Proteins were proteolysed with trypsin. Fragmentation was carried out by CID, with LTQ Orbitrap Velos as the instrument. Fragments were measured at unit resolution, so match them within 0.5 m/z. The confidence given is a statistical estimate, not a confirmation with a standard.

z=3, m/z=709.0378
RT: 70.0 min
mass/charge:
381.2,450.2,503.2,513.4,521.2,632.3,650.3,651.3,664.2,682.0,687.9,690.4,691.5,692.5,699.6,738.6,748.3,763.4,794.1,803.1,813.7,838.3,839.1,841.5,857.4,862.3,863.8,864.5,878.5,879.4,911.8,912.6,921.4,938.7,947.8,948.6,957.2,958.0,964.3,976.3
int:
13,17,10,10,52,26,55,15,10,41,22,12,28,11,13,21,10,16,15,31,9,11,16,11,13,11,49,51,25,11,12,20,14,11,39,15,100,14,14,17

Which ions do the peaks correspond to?
450.2,y4
503.2,y5-H2O
513.4,y9²⁺
521.2,y5
632.3,y6-H2O
650.3,y6
651.3,y6 M+1
682.0,b12²⁺
738.6,b13²⁺
763.4,y7
794.1,b14-H2O²⁺
803.1,b14²⁺
863.8,y15²⁺
878.5,y8
879.4,y8 M+1
947.8,b17²⁺
957.2,y17²⁺
976.3,b18²⁺

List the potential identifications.
- VISVPLKDFTFDLEAM[+15.9949]AGR	0.99